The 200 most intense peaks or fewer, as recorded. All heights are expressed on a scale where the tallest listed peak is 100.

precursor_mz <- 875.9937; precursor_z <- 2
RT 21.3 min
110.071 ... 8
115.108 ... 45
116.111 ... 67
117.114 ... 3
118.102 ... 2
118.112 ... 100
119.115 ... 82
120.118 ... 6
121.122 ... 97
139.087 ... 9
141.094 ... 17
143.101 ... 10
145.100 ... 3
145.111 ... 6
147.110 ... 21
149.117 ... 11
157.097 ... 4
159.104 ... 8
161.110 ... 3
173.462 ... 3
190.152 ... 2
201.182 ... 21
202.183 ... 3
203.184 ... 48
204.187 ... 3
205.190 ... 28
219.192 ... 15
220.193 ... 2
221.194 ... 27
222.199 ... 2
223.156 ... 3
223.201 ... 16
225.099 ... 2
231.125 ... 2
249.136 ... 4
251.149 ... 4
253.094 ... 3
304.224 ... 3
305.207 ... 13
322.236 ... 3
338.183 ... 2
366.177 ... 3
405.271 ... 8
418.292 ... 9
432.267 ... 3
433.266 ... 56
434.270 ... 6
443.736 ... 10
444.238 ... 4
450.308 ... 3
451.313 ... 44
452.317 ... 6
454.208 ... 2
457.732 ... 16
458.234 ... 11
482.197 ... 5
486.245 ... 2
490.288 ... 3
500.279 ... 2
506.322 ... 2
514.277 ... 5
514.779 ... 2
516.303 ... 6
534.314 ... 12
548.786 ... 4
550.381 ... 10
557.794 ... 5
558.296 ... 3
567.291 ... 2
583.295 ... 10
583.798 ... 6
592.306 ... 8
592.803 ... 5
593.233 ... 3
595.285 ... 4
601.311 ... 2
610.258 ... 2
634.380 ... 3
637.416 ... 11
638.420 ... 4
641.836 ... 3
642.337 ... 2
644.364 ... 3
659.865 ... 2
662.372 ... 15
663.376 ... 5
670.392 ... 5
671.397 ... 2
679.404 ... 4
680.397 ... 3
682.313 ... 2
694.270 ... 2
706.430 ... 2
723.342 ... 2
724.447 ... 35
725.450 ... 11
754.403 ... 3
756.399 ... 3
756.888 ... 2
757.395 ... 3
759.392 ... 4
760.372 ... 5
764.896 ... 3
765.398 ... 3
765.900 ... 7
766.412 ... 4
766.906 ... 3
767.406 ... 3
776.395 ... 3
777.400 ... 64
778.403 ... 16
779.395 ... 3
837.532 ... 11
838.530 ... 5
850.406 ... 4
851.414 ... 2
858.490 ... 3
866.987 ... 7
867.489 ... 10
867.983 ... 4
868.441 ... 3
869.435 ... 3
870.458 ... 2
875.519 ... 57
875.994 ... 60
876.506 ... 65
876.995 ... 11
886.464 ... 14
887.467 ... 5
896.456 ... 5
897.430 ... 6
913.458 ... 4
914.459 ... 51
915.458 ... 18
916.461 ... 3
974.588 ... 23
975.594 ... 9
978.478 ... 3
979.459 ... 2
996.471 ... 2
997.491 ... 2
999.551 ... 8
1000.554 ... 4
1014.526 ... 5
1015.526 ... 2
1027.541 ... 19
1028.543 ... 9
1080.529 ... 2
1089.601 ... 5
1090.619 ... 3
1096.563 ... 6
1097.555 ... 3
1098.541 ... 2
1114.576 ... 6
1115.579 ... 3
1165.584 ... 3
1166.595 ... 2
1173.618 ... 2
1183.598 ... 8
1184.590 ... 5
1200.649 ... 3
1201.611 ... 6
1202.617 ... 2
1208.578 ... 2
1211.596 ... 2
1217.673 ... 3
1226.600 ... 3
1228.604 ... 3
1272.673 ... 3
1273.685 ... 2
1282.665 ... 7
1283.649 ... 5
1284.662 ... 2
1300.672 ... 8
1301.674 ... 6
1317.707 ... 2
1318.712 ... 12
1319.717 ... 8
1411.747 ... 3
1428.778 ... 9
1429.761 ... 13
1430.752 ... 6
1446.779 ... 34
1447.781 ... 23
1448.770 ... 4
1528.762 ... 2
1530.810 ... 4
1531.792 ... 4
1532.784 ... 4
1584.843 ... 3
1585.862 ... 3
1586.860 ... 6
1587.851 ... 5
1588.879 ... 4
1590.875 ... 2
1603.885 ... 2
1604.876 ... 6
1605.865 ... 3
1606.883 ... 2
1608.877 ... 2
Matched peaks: 451.313 (y1 +K(itraq8)), 550.381 (y2 +V), 637.416 (y3 +S), 724.447 (y4 +S), 837.532 (y5 +I), 974.588 (y6 +H), 1089.601 (y7 +D), 1217.673 (y8 +Q), 1318.712 (y9 +T), 659.865 (y9 2+), 433.266 (b1 +(itraq8)-Q), 534.314 (b2 +T), 662.372 (b3 +Q), 777.400 (b4 +D), 914.459 (b5 +H), 457.732 (b5 2+), 1027.541 (b6 +I), 514.277 (b6 2+), 1114.576 (b7 +S), 557.794 (b7 2+), 1201.611 (b8 +S), 601.311 (b8 2+), 1300.672 (b9 +V), 706.430 (y4-H2O), 1200.649 (y8-NH3), 516.303 (b2-H2O), 644.364 (b3-H2O), 759.392 (b4-H2O), 760.372 (b4-NH3), 896.456 (b5-H2O), 897.430 (b5-NH3), 1096.563 (b7-H2O), 548.786 (b7-H2O 2+), 1183.598 (b8-H2O), 592.306 (b8-H2O 2+), 1282.665 (b9-H2O), 1283.649 (b9-NH3), 641.836 (b9-H2O 2+), 405.271 (a1), 506.322 (a2), 634.380 (a3), 886.464 (a5), 999.551 (a6), 1173.618 (a8), 1272.673 (a9), 866.987 (precursor-H2O 2+), 867.489 (precursor-NH3 2+), 875.994 (precursor 2+), 223.156 (internal HI-CO), 225.099 (internal DH-CO), 251.149 (internal HI), 253.094 (internal DH), 366.177 (internal DHI), 482.197 (internal TQDH), 110.071 (immonium H), 115.108 (tag reporter), 116.111 (tag reporter), 117.114 (tag reporter), 118.102 (tag reporter), 118.112 (tag reporter), 119.115 (tag reporter), 120.118 (tag reporter), 121.122 (tag reporter), 434.270 (b1 isotope), 452.317 (y1 isotope), 458.234 (b5 2+ isotope), 514.779 (b6 2+ isotope), 558.296 (b7 2+ isotope), 592.803 (b8-H2O 2+ isotope), 638.420 (y3 isotope), 642.337 (b9-H2O 2+ isotope), 663.376 (b3 isotope), 725.450 (y4 isotope), 778.403 (b4 isotope), 838.530 (y5 isotope), 867.983 (precursor-NH3 2+ isotope), 887.467 (a5 isotope), 915.458 (b5 isotope), 916.461 (b5 2nd isotope), 975.594 (y6 isotope), 1000.554 (a6 isotope), 1028.543 (b6 isotope), 1115.579 (b7 isotope), 1202.617 (b8 isotope), 1273.685 (a9 isotope), 1284.662 (b9-NH3 isotope), 1301.674 (b9 isotope), 1319.717 (y9 isotope)
Candidate sequences:
#1 (itraq8)-QTQDHISSVK(itraq8) - 0.99
Formula: C61[13C]14H127N21[15N]2O24 | Theoretical neutral mass: 1749.9835 Da | Precursor mass error: -6.1 ppm | Matched intensity: 61% | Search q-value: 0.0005 | Residues whose order the peaks leave open: none

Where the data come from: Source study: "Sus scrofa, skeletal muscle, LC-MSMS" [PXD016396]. This one is from Sus scrofa domesticus. Sample details: run type: fraction series; strain: Duroc x Landrace x Large White crossbred; material: longissimus dorsi skeletal muscle; multiplexed diets: control (1.31% lysine), lysine deficiency (0.83% lysine), lysine rescue, pooled reference; fraction: 10. Digest: trypsin. Which instrument and fragmentation? Orbitrap Fusion and HCD.